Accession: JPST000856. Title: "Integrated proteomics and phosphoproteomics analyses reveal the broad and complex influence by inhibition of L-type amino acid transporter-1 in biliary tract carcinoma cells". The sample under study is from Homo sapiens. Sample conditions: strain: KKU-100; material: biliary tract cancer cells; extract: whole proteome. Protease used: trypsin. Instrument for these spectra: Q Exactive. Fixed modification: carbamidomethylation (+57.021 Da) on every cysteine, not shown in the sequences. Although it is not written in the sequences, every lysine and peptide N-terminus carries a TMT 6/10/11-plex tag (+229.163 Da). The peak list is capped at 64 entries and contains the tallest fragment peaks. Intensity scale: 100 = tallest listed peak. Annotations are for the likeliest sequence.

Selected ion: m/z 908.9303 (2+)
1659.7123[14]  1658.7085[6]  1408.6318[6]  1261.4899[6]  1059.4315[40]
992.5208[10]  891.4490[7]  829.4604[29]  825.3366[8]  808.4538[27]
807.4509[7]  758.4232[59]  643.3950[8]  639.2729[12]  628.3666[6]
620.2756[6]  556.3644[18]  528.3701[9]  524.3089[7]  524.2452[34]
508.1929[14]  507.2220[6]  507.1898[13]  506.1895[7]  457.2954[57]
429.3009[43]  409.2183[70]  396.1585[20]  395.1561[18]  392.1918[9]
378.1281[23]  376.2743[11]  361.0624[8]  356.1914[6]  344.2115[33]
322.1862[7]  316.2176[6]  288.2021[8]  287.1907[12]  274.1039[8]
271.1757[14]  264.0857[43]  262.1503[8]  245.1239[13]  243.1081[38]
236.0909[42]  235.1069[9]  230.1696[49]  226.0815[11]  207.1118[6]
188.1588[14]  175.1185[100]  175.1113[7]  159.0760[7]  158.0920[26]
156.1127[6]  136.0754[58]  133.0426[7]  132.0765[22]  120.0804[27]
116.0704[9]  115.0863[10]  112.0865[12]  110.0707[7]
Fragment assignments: 175.12 y1 | 262.15 y2 | 409.22 y3 | 524.25 y4 | 639.27 y5 | 825.34 y7 | 1059.43 y9 | 1261.49 y11 | 287.19 b1 | 344.21 b2 | 457.30 b3 | 556.36 b4 | 643.40 b5 | 758.42 b6 | 829.46 b7 | 992.52 b8 | 1408.63 b12 | 158.09 y1-NH3 | 245.12 y2-NH3 | 392.19 y3-NH3 | 507.22 y4-NH3 | 316.22 a2 | 429.30 a3 | 528.37 a4 | 207.11 int(AY-CO) | 235.11 int(AY) | 274.10 int(SDA) | 378.13 int(DDF) | 112.09 Imm-R-NH3 | 120.08 Imm-F | 136.08 Imm-Y | 230.17 tag ion
Hits:
1) GGLVSDAYGEDDFSR - very high, 99%
PTMs: only the fixed ones
Formula: C75[13C]4H118N19[15N]O29
Error: -1.0 ppm
Matched intensity: 66%
Bond coverage: 13 of 14
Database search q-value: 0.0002
Organism: Homo sapiens
Observed mass: 1815.846 Da
Residues whose order the peaks leave open: G9-E10